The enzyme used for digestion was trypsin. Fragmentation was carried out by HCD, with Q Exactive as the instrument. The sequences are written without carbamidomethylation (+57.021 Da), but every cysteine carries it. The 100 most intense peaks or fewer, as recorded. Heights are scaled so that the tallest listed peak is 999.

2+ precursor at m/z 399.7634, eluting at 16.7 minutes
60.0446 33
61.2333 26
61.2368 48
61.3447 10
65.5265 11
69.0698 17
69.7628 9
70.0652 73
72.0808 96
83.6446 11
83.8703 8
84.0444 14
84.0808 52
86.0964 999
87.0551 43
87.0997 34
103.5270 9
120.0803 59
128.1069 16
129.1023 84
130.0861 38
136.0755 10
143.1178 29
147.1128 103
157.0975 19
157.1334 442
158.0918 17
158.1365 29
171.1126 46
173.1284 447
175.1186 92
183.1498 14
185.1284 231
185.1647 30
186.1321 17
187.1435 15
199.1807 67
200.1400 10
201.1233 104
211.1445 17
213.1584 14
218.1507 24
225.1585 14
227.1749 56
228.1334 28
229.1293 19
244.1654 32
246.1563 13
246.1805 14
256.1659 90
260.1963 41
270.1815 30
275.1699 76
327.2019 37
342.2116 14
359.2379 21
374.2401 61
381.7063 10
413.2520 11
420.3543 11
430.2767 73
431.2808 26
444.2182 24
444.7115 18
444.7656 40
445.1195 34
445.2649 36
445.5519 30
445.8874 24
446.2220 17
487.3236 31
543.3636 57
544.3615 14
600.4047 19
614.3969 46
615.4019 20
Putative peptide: ALALALAR - secure
Modifications: none; Theoretical neutral mass: 797.5123 Da; Error: -0.1 ppm; Matched intensity: 49%; Backbone bonds with an ion: 6 of 7; Neutral mass: 797.512 Da
Labelled peaks: 175.1186 is y1 | 246.1563 is y2 | 359.2379 is y3 | 430.2767 is y4 | 543.3636 is y5 | 614.3969 is y6 | 185.1284 is b2 | 256.1659 is b3 | 158.0918 is y1-NH3 | 229.1293 is y2-NH3 | 342.2116 is y3-NH3 | 413.2520 is y4-NH3 | 157.1334 is a2 | 86.0964 is imm(L/I) | 87.0997 is imm(L/I) 13C | 158.1365 is a2 13C | 186.1321 is b2 13C | 431.2808 is y4 13C | 615.4019 is y6 13C